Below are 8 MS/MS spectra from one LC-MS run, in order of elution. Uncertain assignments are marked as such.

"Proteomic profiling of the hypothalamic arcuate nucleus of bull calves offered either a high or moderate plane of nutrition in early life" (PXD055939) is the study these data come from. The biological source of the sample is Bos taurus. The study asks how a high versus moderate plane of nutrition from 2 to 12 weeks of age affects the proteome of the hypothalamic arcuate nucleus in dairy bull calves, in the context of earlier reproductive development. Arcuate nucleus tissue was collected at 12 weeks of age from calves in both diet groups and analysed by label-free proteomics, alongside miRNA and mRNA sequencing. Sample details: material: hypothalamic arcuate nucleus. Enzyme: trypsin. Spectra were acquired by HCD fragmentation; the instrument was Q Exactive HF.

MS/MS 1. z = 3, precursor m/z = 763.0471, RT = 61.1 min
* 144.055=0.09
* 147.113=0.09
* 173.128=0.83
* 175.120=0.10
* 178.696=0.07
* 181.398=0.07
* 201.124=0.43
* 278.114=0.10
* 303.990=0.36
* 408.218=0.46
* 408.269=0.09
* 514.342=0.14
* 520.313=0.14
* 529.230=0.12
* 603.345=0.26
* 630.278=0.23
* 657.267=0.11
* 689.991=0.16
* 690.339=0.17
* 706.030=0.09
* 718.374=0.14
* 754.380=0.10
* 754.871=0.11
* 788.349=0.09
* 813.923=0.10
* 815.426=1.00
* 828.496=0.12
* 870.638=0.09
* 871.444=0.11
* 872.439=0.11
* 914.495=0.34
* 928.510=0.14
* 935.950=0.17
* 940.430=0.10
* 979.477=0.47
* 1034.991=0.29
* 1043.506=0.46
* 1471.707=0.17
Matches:
1) TVQSEDEARQDVIPDVEISR isolated at M+1, 99%
Formula: C94H156N28O38 | Cleavages seen: 11 of 19 | Protein match: MAP kinase-activating death domain protein (MADD, A0AAA9S059) | Residues whose order the peaks leave open: T1-V2, E7-D11, V16-S19
Fragment matches:
* 144.055=0.09 = ?
* 147.113=0.09 = ?
* 173.128=0.83 = a2
* 175.120=0.10 = y1
* 178.696=0.07 = ?
* 181.398=0.07 = ?
* 201.124=0.43 = b2
* 278.114=0.10 = ?
* 303.990=0.36 = ?
* 408.218=0.46 = y7++
* 408.269=0.09 = ?
* 514.342=0.14 = ?
* 520.313=0.14 = ?
* 529.230=0.12 = ?
* 603.345=0.26 = y5
* 630.278=0.23 = b11++
* 657.267=0.11 = ?
* 689.991=0.16 = ?
* 690.339=0.17 = ?
* 706.030=0.09 = ?
* 718.374=0.14 = y6
* 754.380=0.10 = ?
* 754.871=0.11 = ?
* 788.349=0.09 = ?
* 813.923=0.10 = y14++
* 815.426=1.00 = y7
* 828.496=0.12 = ?
* 870.638=0.09 = ?
* 871.444=0.11 = y15++
* 872.439=0.11 = ?
* 914.495=0.34 = ?
* 928.510=0.14 = y8
* 935.950=0.17 = y16++
* 940.430=0.10 = ?
* 979.477=0.47 = y17++
* 1034.991=0.29 = y18-NH3++
* 1043.506=0.46 = y18++
* 1471.707=0.17 = b13

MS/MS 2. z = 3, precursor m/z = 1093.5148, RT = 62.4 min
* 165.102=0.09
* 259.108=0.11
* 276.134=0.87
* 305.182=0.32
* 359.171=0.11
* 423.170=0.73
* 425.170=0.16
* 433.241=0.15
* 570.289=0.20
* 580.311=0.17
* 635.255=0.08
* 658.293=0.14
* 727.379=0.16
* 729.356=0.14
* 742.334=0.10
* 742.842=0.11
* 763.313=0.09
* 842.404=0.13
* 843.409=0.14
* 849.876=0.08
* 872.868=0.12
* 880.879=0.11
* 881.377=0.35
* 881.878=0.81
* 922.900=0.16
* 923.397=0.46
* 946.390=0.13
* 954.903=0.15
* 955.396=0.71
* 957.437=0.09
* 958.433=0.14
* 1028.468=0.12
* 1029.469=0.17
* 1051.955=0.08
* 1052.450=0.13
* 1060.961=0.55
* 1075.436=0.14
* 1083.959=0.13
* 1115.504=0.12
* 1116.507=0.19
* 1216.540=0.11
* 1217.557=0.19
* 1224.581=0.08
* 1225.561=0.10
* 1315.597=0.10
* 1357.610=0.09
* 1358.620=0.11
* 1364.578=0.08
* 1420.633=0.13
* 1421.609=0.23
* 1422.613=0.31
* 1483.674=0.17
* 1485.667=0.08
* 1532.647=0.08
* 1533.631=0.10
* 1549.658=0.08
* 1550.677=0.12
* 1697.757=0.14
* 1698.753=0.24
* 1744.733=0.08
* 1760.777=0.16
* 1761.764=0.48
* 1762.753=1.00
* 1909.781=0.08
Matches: unknown

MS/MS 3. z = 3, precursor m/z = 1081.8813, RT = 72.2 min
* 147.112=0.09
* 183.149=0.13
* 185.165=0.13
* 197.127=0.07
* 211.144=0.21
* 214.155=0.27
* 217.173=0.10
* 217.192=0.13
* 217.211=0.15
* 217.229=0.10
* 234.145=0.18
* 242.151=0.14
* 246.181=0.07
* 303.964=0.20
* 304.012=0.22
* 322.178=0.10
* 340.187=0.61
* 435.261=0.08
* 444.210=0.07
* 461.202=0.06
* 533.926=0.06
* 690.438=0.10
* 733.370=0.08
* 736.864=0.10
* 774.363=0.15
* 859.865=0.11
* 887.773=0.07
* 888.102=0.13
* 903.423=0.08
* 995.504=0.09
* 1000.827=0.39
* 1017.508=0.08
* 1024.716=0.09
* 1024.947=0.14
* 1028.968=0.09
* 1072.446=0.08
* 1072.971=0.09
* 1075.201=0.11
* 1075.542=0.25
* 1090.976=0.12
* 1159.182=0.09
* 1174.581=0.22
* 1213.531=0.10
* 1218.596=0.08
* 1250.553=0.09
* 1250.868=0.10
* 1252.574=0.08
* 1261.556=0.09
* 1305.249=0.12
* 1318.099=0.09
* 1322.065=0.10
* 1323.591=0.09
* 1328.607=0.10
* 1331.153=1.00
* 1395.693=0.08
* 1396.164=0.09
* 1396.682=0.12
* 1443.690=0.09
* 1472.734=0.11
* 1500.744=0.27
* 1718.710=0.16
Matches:
1) QLPLEPESPSELVGPRPAPQQEESPSSEVK isolated at M+2, 60%
Fragment matches:
* 147.112=0.09 = y1
* 183.149=0.13 = ?
* 185.165=0.13 = ?
* 197.127=0.07 = ?
* 211.144=0.21 = ?
* 214.155=0.27 = a2
* 217.173=0.10 = ?
* 217.192=0.13 = ?
* 217.211=0.15 = ?
* 217.229=0.10 = ?
* 234.145=0.18 = ?
* 242.151=0.14 = b2
* 246.181=0.07 = y2
* 303.964=0.20 = ?
* 304.012=0.22 = ?
* 322.178=0.10 = b3-NH3
* 340.187=0.61 = internal PLE
* 435.261=0.08 = b4-NH3
* 444.210=0.07 = ?
* 461.202=0.06 = ?
* 533.926=0.06 = ?
* 690.438=0.10 = ?
* 733.370=0.08 = y7
* 736.864=0.10 = ?
* 774.363=0.15 = ?
* 859.865=0.11 = ?
* 887.773=0.07 = ?
* 888.102=0.13 = ?
* 903.423=0.08 = y17-NH3++
* 995.504=0.09 = ?
* 1000.827=0.39 = y28+++
* 1017.508=0.08 = ?
* 1024.716=0.09 = ?
* 1024.947=0.14 = ?
* 1028.968=0.09 = ?
* 1072.446=0.08 = ?
* 1072.971=0.09 = ?
* 1075.201=0.11 = precursor-H2O+++
* 1075.542=0.25 = precursor-NH3+++
* 1090.976=0.12 = ?
* 1159.182=0.09 = ?
* 1174.581=0.22 = y22++
* 1213.531=0.10 = ?
* 1218.596=0.08 = ?
* 1250.553=0.09 = ?
* 1250.868=0.10 = ?
* 1252.574=0.08 = ?
* 1261.556=0.09 = ?
* 1305.249=0.12 = ?
* 1318.099=0.09 = ?
* 1322.065=0.10 = ?
* 1323.591=0.09 = ?
* 1328.607=0.10 = ?
* 1331.153=1.00 = y25++
* 1395.693=0.08 = y26++
* 1396.164=0.09 = ?
* 1396.682=0.12 = ?
* 1443.690=0.09 = y27-NH3++
* 1472.734=0.11 = ?
* 1500.744=0.27 = y28++
* 1718.710=0.16 = ?

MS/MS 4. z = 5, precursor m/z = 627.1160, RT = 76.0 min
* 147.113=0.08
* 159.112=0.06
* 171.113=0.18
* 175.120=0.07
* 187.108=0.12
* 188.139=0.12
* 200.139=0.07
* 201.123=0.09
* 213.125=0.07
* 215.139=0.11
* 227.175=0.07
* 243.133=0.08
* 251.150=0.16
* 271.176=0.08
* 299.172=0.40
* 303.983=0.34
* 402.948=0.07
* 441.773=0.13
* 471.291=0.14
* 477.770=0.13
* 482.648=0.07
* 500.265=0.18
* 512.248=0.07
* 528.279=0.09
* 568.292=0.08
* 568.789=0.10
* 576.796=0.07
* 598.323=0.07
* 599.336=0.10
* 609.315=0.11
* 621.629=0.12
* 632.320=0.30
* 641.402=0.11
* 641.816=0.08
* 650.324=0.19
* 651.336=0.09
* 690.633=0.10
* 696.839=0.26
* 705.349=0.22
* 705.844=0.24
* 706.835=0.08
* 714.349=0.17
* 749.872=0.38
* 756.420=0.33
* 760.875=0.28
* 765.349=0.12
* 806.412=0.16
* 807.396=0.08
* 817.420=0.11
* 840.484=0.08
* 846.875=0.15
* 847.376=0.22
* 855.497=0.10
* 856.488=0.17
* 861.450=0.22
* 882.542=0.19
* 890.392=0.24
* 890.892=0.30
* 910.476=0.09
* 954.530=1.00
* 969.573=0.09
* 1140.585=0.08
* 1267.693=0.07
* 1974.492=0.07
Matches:
1) IHEEEVRELQEQLAQQQVHVEM(+15.99)DVAK, 90%
Formula: C132H215N39O47S | Cleavages seen: 11 of 25 | Protein match: Glial fibrillary acidic protein (GFAP, Q28115) | Residues whose order the peaks leave open: I1-H2, E3-L9, Q16-H19, V20-D23, V24-A25
Fragment matches:
* 147.113=0.08 = y1
* 159.112=0.06 = y3++
* 171.113=0.18 = ?
* 175.120=0.07 = ?
* 187.108=0.12 = ?
* 188.139=0.12 = ?
* 200.139=0.07 = y2-H2O
* 201.123=0.09 = y2-NH3
* 213.125=0.07 = ?
* 215.139=0.11 = ?
* 227.175=0.07 = ?
* 243.133=0.08 = ?
* 251.150=0.16 = b2
* 271.176=0.08 = ?
* 299.172=0.40 = ?
* 303.983=0.34 = ?
* 402.948=0.07 = ?
* 441.773=0.13 = ?
* 471.291=0.14 = ?
* 477.770=0.13 = ?
* 482.648=0.07 = ?
* 500.265=0.18 = ?
* 512.248=0.07 = ?
* 528.279=0.09 = ?
* 568.292=0.08 = b9++
* 568.789=0.10 = b9++ iso1
* 576.796=0.07 = ?
* 598.323=0.07 = ?
* 599.336=0.10 = ?
* 609.315=0.11 = ?
* 621.629=0.12 = ?
* 632.320=0.30 = b10++
* 641.402=0.11 = ?
* 641.816=0.08 = y11-NH3++
* 650.324=0.19 = y11++
* 651.336=0.09 = ?
* 690.633=0.10 = ?
* 696.839=0.26 = b11++
* 705.349=0.22 = y12-H2O++
* 705.844=0.24 = y12-NH3++
* 706.835=0.08 = ?
* 714.349=0.17 = y12++
* 749.872=0.38 = y13++
* 756.420=0.33 = ?
* 760.875=0.28 = b12++
* 765.349=0.12 = ?
* 806.412=0.16 = y14++
* 807.396=0.08 = y7
* 817.420=0.11 = b13++
* 840.484=0.08 = ?
* 846.875=0.15 = ?
* 847.376=0.22 = ?
* 855.497=0.10 = ?
* 856.488=0.17 = ?
* 861.450=0.22 = y15-H2O++
* 882.542=0.19 = ?
* 890.392=0.24 = ?
* 890.892=0.30 = ?
* 910.476=0.09 = ?
* 954.530=1.00 = ?
* 969.573=0.09 = ?
* 1140.585=0.08 = ?
* 1267.693=0.07 = ?
* 1974.492=0.07 = ?

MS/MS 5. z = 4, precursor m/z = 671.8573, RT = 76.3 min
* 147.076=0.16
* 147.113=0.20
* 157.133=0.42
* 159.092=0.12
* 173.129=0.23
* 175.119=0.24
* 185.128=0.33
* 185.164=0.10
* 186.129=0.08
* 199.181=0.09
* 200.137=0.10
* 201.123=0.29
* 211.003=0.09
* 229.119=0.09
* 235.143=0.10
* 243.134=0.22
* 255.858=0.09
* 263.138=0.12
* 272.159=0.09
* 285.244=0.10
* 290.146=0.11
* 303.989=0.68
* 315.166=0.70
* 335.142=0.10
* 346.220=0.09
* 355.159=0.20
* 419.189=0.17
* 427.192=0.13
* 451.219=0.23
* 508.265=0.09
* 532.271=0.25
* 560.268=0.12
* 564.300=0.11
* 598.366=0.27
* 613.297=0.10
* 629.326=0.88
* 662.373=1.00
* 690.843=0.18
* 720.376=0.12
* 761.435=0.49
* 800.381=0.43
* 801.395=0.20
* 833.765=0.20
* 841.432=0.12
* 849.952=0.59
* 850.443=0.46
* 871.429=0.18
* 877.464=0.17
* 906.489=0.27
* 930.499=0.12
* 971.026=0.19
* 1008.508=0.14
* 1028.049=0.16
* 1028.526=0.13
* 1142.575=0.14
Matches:
1) LASALAHNPTSGLHTINLAGNPLEDR isolated at M+2, 90%
Formula: C115H188N36O38 | Cleavages seen: 10 of 25 | Protein match: Capping protein regulator and myosin 1 linker 1 (CARMIL1, A0AAA9SUW9) | Residues whose order the peaks leave open: L1-A2, A4-N17, G20-N21
Fragment matches:
* 147.076=0.16 = ?
* 147.113=0.20 = ?
* 157.133=0.42 = a2
* 159.092=0.12 = ?
* 173.129=0.23 = ?
* 175.119=0.24 = y1
* 185.128=0.33 = b2
* 185.164=0.10 = ?
* 186.129=0.08 = ?
* 199.181=0.09 = ?
* 200.137=0.10 = ?
* 201.123=0.29 = ?
* 211.003=0.09 = ?
* 229.119=0.09 = ?
* 235.143=0.10 = ?
* 243.134=0.22 = ?
* 255.858=0.09 = ?
* 263.138=0.12 = ?
* 272.159=0.09 = b3
* 285.244=0.10 = ?
* 290.146=0.11 = y2
* 303.989=0.68 = ?
* 315.166=0.70 = y5++
* 335.142=0.10 = ?
* 346.220=0.09 = ?
* 355.159=0.20 = ?
* 419.189=0.17 = y3
* 427.192=0.13 = ?
* 451.219=0.23 = ?
* 508.265=0.09 = ?
* 532.271=0.25 = y4
* 560.268=0.12 = ?
* 564.300=0.11 = ?
* 598.366=0.27 = ?
* 613.297=0.10 = ?
* 629.326=0.88 = y5
* 662.373=1.00 = ?
* 690.843=0.18 = ?
* 720.376=0.12 = ?
* 761.435=0.49 = ?
* 800.381=0.43 = y7
* 801.395=0.20 = ?
* 833.765=0.20 = ?
* 841.432=0.12 = b17-NH3++
* 849.952=0.59 = b17++
* 850.443=0.46 = ?
* 871.429=0.18 = y8
* 877.464=0.17 = ?
* 906.489=0.27 = b18++
* 930.499=0.12 = ?
* 971.026=0.19 = ?
* 1008.508=0.14 = ?
* 1028.049=0.16 = ?
* 1028.526=0.13 = ?
* 1142.575=0.14 = ?

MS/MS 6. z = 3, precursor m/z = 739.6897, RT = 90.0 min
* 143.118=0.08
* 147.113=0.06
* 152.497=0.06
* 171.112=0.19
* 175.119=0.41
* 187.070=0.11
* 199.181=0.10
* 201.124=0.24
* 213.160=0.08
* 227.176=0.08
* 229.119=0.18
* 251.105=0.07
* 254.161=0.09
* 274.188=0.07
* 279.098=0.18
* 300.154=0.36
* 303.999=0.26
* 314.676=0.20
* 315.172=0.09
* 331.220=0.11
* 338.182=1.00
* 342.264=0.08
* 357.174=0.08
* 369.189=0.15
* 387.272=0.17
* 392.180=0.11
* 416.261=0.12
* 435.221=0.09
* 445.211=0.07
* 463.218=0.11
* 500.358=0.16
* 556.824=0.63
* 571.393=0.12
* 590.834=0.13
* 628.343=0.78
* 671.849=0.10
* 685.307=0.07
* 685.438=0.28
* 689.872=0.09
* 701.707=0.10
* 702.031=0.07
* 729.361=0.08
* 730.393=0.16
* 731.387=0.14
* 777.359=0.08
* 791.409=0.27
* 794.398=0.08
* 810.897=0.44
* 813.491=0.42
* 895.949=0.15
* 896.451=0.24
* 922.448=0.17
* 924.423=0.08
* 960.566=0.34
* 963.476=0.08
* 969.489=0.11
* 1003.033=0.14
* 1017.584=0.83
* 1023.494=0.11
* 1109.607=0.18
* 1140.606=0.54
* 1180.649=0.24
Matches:
1) YDFGIYDDDPEIITLDRR isolated at M+1, 90%
Formula: C99H146N24O34 | Cleavages seen: 8 of 17 | Residues whose order the peaks leave open: Y1-D2, G4-I5, P10-D16
Fragment matches:
* 143.118=0.08 = ?
* 147.113=0.06 = ?
* 152.497=0.06 = ?
* 171.112=0.19 = ?
* 175.119=0.41 = y1
* 187.070=0.11 = ?
* 199.181=0.10 = ?
* 201.124=0.24 = ?
* 213.160=0.08 = ?
* 227.176=0.08 = ?
* 229.119=0.18 = ?
* 251.105=0.07 = a2
* 254.161=0.09 = ?
* 274.188=0.07 = ?
* 279.098=0.18 = b2
* 300.154=0.36 = ?
* 303.999=0.26 = ?
* 314.676=0.20 = ?
* 315.172=0.09 = ?
* 331.220=0.11 = y2
* 338.182=1.00 = ?
* 342.264=0.08 = ?
* 357.174=0.08 = ?
* 369.189=0.15 = ?
* 387.272=0.17 = ?
* 392.180=0.11 = ?
* 416.261=0.12 = ?
* 435.221=0.09 = ?
* 445.211=0.07 = ?
* 463.218=0.11 = ?
* 500.358=0.16 = ?
* 556.824=0.63 = y9++
* 571.393=0.12 = ?
* 590.834=0.13 = ?
* 628.343=0.78 = ?
* 671.849=0.10 = y11++
* 685.307=0.07 = ?
* 685.438=0.28 = ?
* 689.872=0.09 = ?
* 701.707=0.10 = ?
* 702.031=0.07 = ?
* 729.361=0.08 = y12++
* 730.393=0.16 = ?
* 731.387=0.14 = ?
* 777.359=0.08 = ?
* 791.409=0.27 = ?
* 794.398=0.08 = ?
* 810.897=0.44 = y13++
* 813.491=0.42 = ?
* 895.949=0.15 = y15++
* 896.451=0.24 = y15++ iso1
* 922.448=0.17 = ?
* 924.423=0.08 = ?
* 960.566=0.34 = ?
* 963.476=0.08 = ?
* 969.489=0.11 = y16++
* 1003.033=0.14 = ?
* 1017.584=0.83 = ?
* 1023.494=0.11 = ?
* 1109.607=0.18 = ?
* 1140.606=0.54 = ?
* 1180.649=0.24 = ?

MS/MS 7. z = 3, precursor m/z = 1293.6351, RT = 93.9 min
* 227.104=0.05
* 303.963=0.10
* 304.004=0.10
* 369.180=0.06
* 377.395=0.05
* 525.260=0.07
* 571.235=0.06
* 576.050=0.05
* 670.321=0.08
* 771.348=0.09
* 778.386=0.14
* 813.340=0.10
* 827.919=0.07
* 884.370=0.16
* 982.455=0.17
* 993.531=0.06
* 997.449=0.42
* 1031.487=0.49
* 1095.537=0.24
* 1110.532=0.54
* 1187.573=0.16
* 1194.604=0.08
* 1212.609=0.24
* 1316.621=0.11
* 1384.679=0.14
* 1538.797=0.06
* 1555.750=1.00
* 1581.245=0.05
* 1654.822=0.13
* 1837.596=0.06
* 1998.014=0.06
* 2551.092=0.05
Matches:
1) AEEPEEGAAIIPGTEADVTAGTLVPAAEGVPVEEAETEK isolated at M+2, 60%
Fragment matches:
* 227.104=0.05 = internal EP
* 303.963=0.10 = ?
* 304.004=0.10 = ?
* 369.180=0.06 = internal PAAE
* 377.395=0.05 = ?
* 525.260=0.07 = ?
* 571.235=0.06 = internal PGTEAD
* 576.050=0.05 = ?
* 670.321=0.08 = ?
* 771.348=0.09 = ?
* 778.386=0.14 = y15++
* 813.340=0.10 = b8
* 827.919=0.07 = y16++
* 884.370=0.16 = b9
* 982.455=0.17 = ?
* 993.531=0.06 = ?
* 997.449=0.42 = b10
* 1031.487=0.49 = y9
* 1095.537=0.24 = ?
* 1110.532=0.54 = b11
* 1187.573=0.16 = y11
* 1194.604=0.08 = ?
* 1212.609=0.24 = ?
* 1316.621=0.11 = y12
* 1384.679=0.14 = ?
* 1538.797=0.06 = ?
* 1555.750=1.00 = y15
* 1581.245=0.05 = ?
* 1654.822=0.13 = y16
* 1837.596=0.06 = ?
* 1998.014=0.06 = ?
* 2551.092=0.05 = ?

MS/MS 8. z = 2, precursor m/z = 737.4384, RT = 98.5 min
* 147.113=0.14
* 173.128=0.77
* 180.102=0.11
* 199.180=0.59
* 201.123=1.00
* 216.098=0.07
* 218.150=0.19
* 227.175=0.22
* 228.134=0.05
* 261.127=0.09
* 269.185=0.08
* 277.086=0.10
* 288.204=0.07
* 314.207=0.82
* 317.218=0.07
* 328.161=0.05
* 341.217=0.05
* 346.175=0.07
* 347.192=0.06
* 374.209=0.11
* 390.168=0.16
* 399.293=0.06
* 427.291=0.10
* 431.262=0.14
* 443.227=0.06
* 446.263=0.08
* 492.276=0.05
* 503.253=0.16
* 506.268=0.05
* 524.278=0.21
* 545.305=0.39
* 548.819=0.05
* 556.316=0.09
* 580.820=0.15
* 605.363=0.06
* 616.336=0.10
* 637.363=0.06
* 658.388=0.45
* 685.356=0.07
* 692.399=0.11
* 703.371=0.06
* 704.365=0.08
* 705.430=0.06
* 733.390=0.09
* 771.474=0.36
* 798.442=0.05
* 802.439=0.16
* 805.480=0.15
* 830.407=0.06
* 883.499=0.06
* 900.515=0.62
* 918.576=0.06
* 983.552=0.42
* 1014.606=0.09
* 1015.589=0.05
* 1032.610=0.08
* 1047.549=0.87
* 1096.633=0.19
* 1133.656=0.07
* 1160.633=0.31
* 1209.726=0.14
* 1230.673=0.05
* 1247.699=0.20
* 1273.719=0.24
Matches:
1) LINTNLLFVVAEK, 98%
Formula: C69H116N16O19 | Cleavages seen: 9 of 12 | Protein match: Calcium voltage-gated channel auxiliary subunit alpha2delta 2 (CACNA2D2, F1MX37) | Residues whose order the peaks leave open: F8-V9, A11-E12
Fragment matches:
* 147.113=0.14 = y1
* 173.128=0.77 = ?
* 180.102=0.11 = ?
* 199.180=0.59 = a2
* 201.123=1.00 = ?
* 216.098=0.07 = ?
* 218.150=0.19 = ?
* 227.175=0.22 = b2
* 228.134=0.05 = ?
* 261.127=0.09 = ?
* 269.185=0.08 = ?
* 277.086=0.10 = ?
* 288.204=0.07 = ?
* 314.207=0.82 = ?
* 317.218=0.07 = ?
* 328.161=0.05 = ?
* 341.217=0.05 = b3
* 346.175=0.07 = ?
* 347.192=0.06 = y3
* 374.209=0.11 = ?
* 390.168=0.16 = ?
* 399.293=0.06 = ?
* 427.291=0.10 = ?
* 431.262=0.14 = ?
* 443.227=0.06 = ?
* 446.263=0.08 = y4
* 492.276=0.05 = ?
* 503.253=0.16 = ?
* 506.268=0.05 = ?
* 524.278=0.21 = ?
* 545.305=0.39 = ?
* 548.819=0.05 = ?
* 556.316=0.09 = ?
* 580.820=0.15 = ?
* 605.363=0.06 = ?
* 616.336=0.10 = ?
* 637.363=0.06 = ?
* 658.388=0.45 = ?
* 685.356=0.07 = ?
* 692.399=0.11 = y6
* 703.371=0.06 = ?
* 704.365=0.08 = ?
* 705.430=0.06 = ?
* 733.390=0.09 = ?
* 771.474=0.36 = ?
* 798.442=0.05 = ?
* 802.439=0.16 = ?
* 805.480=0.15 = y7
* 830.407=0.06 = ?
* 883.499=0.06 = ?
* 900.515=0.62 = ?
* 918.576=0.06 = y8
* 983.552=0.42 = ?
* 1014.606=0.09 = y9-H2O
* 1015.589=0.05 = y9-NH3
* 1032.610=0.08 = y9
* 1047.549=0.87 = ?
* 1096.633=0.19 = ?
* 1133.656=0.07 = y10
* 1160.633=0.31 = ?
* 1209.726=0.14 = ?
* 1230.673=0.05 = y11-NH3
* 1247.699=0.20 = y11
* 1273.719=0.24 = ?